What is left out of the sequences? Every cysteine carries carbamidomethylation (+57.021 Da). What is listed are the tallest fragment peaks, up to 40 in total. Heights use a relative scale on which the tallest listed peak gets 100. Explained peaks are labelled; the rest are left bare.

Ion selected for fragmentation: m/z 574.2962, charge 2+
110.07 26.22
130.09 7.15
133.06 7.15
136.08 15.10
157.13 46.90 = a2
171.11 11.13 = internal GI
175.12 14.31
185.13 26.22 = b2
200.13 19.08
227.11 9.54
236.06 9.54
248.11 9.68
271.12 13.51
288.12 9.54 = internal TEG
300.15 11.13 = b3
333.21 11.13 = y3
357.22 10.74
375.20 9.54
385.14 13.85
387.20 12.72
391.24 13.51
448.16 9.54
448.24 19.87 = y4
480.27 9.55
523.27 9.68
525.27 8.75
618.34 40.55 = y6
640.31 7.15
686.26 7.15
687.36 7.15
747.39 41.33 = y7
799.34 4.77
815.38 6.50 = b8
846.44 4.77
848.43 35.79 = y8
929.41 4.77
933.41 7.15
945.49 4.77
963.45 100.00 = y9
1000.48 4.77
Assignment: ALDTEGIDSVK
Reliability: 0.99
Chemical formula: C48H82N12O20
Neutral mass: 1146.578 Da
Residues whose order the peaks leave open: A1-L2, G6-I7, S9-K11

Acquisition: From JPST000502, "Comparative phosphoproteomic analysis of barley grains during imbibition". Embryos from imbibed half-grains were extracted in 8 M urea, digested with Lys-C and trypsin, and SDB-XC desalted. Phosphopeptides were enriched by HAMMOC titania tips and analysed by LC-MS/MS on a TripleTOF 5600. Digestion was done with trypsin. Acquisition was done on TripleTOF 5600.